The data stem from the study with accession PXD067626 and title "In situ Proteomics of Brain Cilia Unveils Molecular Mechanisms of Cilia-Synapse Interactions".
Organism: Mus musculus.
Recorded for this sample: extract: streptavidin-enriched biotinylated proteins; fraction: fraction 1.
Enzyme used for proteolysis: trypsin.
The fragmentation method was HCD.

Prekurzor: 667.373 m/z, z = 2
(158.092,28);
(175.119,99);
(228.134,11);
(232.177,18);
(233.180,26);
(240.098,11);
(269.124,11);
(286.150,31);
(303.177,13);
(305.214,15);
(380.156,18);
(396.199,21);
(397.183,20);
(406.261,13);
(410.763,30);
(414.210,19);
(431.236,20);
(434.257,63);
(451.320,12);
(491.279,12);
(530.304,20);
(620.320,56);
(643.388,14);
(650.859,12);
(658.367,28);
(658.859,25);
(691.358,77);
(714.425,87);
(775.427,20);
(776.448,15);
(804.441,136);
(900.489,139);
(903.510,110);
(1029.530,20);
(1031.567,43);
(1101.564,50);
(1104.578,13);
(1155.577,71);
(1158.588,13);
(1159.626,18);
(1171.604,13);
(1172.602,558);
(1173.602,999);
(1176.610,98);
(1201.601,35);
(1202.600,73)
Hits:
1) (+304.21)-EGEALVQQR	99%
Molecular formula: C50[13C]7H97N15[15N]2O19
Theoretical neutral mass: 1332.7322 Da
Share of listed intensity explained: 33%
Backbone bonds with an ion: 8 of 8
Source protein: Ryanodine receptor 3 (Ryr3, A2AGL3)
Location: 2689-2697
Organism: Mus musculus
Measured neutral mass: 1332.731 Da
Assigned peaks:
  158.092 y1-NH3
  175.119 y1
  286.150 y2-NH3
  303.177 y2
  305.214 whole tag
  406.261 a1
  414.210 y3-NH3
  431.236 y3
  434.257 b1
  491.279 b2
  530.304 y4
  620.320 b3
  643.388 y5
  658.367 parent-H2O^2
  658.859 parent-NH3^2
  691.358 b4
  714.425 y6
  776.448 a5
  804.441 b5
  900.489 y8
  903.510 b6
  1031.567 b7
  1159.626 b8